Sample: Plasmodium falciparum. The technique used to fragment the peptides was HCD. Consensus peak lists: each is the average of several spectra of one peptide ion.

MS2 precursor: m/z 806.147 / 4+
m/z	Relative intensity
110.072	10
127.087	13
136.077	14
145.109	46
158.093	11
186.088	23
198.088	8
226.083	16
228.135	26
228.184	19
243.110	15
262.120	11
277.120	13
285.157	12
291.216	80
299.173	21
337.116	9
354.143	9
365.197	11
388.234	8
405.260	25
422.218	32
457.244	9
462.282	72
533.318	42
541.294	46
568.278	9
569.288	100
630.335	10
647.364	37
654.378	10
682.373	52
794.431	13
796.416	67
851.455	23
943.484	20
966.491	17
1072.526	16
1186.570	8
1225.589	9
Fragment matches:
y1	291.216
y2	405.260
y3	462.282
y4	533.318
y5	647.364
y6	794.431
y7	851.455
b2	365.197
b3	422.218
b4	569.288
b5	682.373
b6	796.416
b7	943.484
b8	1072.526
b9	1186.570
y2-NH3	388.234
y5-NH3	630.335
a4	541.294
a5	654.378
int NA-CO	158.093
int NA	186.088
int IN	228.135
int NQ	243.110
int NF	262.120
int FE	277.120
int NAV	285.157
int AIN	299.173
Imm-Y	136.077
whole tag	145.109
Plausible peptides:
#1 (itraq4)-GYGFINFENQQSAINAVAGMNGFNAGNK(itraq4), 0.99
Theoretical neutral mass: 3220.5604 Da; Matched intensity: 87%; Order taken from the database: G1-Y2, Q10-N21